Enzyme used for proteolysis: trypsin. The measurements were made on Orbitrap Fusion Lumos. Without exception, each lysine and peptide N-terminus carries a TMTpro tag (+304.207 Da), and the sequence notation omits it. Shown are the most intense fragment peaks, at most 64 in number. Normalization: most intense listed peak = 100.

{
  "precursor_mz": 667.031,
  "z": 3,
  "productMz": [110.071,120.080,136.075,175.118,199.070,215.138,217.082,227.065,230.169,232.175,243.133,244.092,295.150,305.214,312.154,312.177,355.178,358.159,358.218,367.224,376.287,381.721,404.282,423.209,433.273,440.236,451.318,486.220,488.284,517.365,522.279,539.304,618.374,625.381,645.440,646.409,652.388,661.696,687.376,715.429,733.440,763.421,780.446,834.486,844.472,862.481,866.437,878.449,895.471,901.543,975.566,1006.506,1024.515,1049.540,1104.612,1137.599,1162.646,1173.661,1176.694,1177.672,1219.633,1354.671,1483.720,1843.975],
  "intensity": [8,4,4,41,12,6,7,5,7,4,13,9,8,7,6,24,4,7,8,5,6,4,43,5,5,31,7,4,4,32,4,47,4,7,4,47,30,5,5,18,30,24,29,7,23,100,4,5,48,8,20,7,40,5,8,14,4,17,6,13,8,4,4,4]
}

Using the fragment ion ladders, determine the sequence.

The precursor ion at m/z 667.031 carries charge 3+, so its neutral mass is 1998.071 Da.

y series, read from the C-terminus, beginning at water plus a proton (19.018):
y1 175.118: +156.100 = R
y2 312.177: +137.059 = H
y3 440.236: +128.059 = Q
y4 539.304: +99.068 = V
y5 652.388: +113.084 = L/I
y6 780.446: +128.058 = Q
y7 895.471: +115.025 = D
y8 1024.515: +129.044 = E
y9 1137.599: +113.084 = L/I
Gap from the last y ion to MH+: 861.48 = a gap that this step does not resolve

b-ion series, N-terminus onward, starting at 1.007 (a proton):
b1 404.282: +403.275 = V with the terminal +304.21
b2 517.365: +113.083 = L/I
b3 646.409: +129.044 = E
b4 733.440: +87.031 = S
b5 862.481: +129.041 = E
b6 975.566: +113.085 = L/I
b7 1104.612: +129.046 = E
b8 1219.633: +115.021 = D

Sequence matched: VLESELEDQLVQHR (theoretical mass 1998.071 Da). The ladders do not distinguish L from I.

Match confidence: secure
Fragment assignments:
mz,ion
110.071,Imm-H
175.118,y1
199.070,int ES-H2O
215.138,int LE-CO
217.082,int ES
243.133,int LE
244.092,int DQ
295.150,y2-NH3
305.214,intact tag
312.177,y2
358.159,int LED
376.287,a1
404.282,b1
423.209,y3-NH3
440.236,y3
486.220,int LEDQ
517.365,b2
522.279,y4-NH3
539.304,y4
646.409,b3
652.388,y5
715.429,b4-H2O
733.440,b4
763.421,y6-NH3
780.446,y6
834.486,a5
844.472,b5-H2O
862.481,b5
878.449,y7-NH3
895.471,y7
975.566,b6
1006.506,y8-H2O
1024.515,y8
1104.612,b7
1137.599,y9
1219.633,b8